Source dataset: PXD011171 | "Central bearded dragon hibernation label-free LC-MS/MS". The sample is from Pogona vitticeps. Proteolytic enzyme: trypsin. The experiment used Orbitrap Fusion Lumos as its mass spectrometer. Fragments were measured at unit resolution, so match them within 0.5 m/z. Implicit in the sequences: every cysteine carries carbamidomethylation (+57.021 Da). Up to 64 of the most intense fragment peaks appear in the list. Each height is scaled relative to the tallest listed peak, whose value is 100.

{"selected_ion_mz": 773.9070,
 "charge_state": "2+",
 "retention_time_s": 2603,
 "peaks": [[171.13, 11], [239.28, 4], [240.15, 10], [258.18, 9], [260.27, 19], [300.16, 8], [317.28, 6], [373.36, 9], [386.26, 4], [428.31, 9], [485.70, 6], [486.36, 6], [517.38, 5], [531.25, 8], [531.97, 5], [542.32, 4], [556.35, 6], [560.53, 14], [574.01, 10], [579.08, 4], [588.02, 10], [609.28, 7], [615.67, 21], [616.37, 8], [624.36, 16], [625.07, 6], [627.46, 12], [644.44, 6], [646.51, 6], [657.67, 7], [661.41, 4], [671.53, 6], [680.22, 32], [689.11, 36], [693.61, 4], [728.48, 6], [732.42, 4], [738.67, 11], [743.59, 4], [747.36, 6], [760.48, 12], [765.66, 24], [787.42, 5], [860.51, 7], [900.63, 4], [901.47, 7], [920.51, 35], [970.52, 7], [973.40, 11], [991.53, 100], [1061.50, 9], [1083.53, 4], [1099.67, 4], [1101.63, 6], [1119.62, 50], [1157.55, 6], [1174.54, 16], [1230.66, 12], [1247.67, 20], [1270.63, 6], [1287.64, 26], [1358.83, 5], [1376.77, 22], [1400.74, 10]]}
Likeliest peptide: AVEQKACNCLLLK
Match probability: 0.99
Formula: C65H115N19O20S2
Theoretical neutral mass: 1545.8007 Da
Precursor error: -0.8 ppm
Share of listed intensity explained: 70%
Backbone bonds with an ion: 12 of 12
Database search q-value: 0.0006
Stretches of unproven order: none
Peaks accounted for: 991.53 is y8 | 1119.62 is y9 | 689.11 is y11^2+ | 920.51 is y7 | 1287.64 is b11 | 1376.77 is y11 | 1247.67 is y10 | 260.27 is y2 | 624.36 is y10^2+ | 1174.54 is b10 | 560.53 is y9^2+ | 1230.66 is y10-NH3 | 760.48 is y6 | 627.46 is b6 | 738.67 is y12^2+ | 171.13 is b2 | 588.02 is b10^2+ | 1400.74 is b12 | 428.31 is b4 | 373.36 is y3 | 1061.50 is b9 | 531.25 is b9^2+ | 300.16 is b3 | 901.47 is b8 | 609.28 is b6-H2O | 486.36 is y4 | 1270.63 is b11-NH3 | 644.44 is b11^2+ | 1157.55 is b10-NH3 | 556.35 is b5 | 1101.63 is y9-H2O | 646.51 is y5 | 787.42 is b7 | 1358.83 is y11-H2O | 743.59 is y6-NH3